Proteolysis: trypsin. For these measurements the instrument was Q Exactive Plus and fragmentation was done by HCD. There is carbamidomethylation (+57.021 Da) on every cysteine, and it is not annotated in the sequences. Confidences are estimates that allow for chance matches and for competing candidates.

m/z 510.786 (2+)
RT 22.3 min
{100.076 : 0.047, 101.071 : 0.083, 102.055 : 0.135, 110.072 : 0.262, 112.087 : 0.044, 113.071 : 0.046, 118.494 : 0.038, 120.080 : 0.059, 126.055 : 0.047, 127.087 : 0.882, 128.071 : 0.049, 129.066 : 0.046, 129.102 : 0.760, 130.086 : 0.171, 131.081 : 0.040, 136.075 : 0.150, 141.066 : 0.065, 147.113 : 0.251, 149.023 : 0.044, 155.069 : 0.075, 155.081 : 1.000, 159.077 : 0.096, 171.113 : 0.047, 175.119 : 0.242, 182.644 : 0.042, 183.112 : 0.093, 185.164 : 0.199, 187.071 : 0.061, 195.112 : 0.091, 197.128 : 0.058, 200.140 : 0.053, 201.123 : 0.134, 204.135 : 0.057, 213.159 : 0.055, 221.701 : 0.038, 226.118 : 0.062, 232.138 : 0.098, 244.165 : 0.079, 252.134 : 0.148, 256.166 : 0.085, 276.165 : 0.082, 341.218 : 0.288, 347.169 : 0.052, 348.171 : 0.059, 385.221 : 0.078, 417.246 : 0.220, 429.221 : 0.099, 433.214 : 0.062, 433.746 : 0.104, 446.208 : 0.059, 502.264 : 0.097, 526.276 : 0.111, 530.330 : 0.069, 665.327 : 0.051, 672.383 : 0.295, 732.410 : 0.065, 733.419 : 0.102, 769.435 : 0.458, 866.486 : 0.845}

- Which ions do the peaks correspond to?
  155.081 is b(2), 127.087 is a(2), 866.486 is y(8), 129.102 is y(1)-H2O, 769.435 is y(7), 672.383 is y(6), 341.218 is y(3), 110.072 is immonium H, 147.113 is y(1), 130.086 is y(1)-NH3, 252.134 is b(3), 526.276 is internal-PPPPH, 433.746 is y(8)^2+, 429.221 is internal-PPPH, 195.112 is internal-PP, 244.165 is y(2), 385.221 is y(7)^2+

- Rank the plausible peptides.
  GPPPPPHPPK (prob. 99%)

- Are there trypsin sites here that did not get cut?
  Count: 0.

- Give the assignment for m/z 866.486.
  The m/z 866.486 peak is y(8), meaning the last 8 residues (PPPPHPPK), charge 1+.